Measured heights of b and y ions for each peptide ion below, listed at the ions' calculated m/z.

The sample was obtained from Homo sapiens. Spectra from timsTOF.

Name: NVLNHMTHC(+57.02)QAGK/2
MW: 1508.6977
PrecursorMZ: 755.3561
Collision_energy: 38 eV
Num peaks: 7
563.261 87 y5+
578.305 75 b5+
700.320 100 y6+
801.367 49 y7+
932.408 48 y8+
1069.467 20 y9+
1296.594 70 y11+

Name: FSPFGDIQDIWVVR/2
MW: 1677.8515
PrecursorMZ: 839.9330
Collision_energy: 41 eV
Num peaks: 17
332.160 47 b3+
373.256 100 y3+
479.229 65 b4+
536.250 67 b5+
559.335 77 y4+
651.277 40 b6+
672.419 67 y5+
764.361 41 b7+
787.446 87 y6+
915.505 64 y7+
1028.589 54 y8+
1120.531 33 b10+
1143.616 25 y9+
1200.637 16 y10+
1306.610 22 b11+
1347.706 22 y11+
1444.758 42 y12+

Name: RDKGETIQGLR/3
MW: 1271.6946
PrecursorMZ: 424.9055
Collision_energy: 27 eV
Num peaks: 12
272.135 29 b2+
293.651 64 b5++
344.175 62 b6++
345.224 100 y3+
457.252 62 b4+
473.283 59 y4+
586.294 55 b5+
586.367 26 y5+
687.342 29 b6+
687.415 30 y6+
800.426 25 b7+
1001.574 52 y9+

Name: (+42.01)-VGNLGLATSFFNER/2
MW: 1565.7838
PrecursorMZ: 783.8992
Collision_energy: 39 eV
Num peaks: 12
418.204 56 y3+
483.256 100 b5+
565.273 70 y4+
596.340 58 b6+
667.377 10 b7+
712.341 83 y5+
799.373 54 y6+
900.421 63 y7+
971.458 34 y8+
1084.542 11 y9+
1141.564 31 y10+
1254.648 9 y11+

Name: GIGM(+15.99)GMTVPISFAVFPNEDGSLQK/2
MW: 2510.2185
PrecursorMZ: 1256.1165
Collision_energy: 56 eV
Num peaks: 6
563.232 31 b6+
763.348 27 b8+
973.485 53 b10+
987.474 49 y9+
1060.517 59 b11+
1134.543 100 y10+